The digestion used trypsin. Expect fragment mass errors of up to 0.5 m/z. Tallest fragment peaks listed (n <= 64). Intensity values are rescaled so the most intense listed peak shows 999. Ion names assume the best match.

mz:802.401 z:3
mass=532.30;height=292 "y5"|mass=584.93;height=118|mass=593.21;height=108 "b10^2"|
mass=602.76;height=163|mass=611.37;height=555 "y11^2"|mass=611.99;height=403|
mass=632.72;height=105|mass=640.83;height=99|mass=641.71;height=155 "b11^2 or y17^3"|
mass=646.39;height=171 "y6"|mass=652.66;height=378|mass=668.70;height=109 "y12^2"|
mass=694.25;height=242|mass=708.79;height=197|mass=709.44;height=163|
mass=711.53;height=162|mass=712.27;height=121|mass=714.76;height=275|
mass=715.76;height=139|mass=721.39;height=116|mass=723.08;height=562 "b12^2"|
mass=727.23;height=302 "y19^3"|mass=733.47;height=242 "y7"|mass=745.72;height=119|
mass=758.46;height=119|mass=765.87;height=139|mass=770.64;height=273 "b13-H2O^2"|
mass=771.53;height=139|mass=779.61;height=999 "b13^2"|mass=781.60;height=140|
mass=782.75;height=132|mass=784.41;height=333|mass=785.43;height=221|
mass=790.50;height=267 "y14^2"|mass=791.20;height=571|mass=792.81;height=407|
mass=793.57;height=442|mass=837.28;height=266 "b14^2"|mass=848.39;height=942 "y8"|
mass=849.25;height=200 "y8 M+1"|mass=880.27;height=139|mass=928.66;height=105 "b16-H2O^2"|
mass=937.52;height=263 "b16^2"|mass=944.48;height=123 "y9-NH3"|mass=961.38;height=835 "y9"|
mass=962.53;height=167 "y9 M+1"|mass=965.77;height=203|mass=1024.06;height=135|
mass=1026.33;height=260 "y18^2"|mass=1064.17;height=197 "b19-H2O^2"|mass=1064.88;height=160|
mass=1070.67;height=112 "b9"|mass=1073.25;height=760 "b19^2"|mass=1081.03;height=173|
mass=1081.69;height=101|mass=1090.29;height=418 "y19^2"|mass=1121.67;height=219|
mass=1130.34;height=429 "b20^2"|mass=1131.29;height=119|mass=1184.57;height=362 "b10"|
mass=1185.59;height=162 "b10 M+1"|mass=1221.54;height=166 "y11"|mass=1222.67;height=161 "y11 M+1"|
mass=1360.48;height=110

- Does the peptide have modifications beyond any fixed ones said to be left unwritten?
  No, there is none to report.

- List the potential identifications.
  LLQETKLDENPYIDSNGDVNK
Estimated probability: 99%
Other candidates: nothing close

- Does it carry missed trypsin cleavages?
  The enzyme failed to cut after K6, giving a count of 1.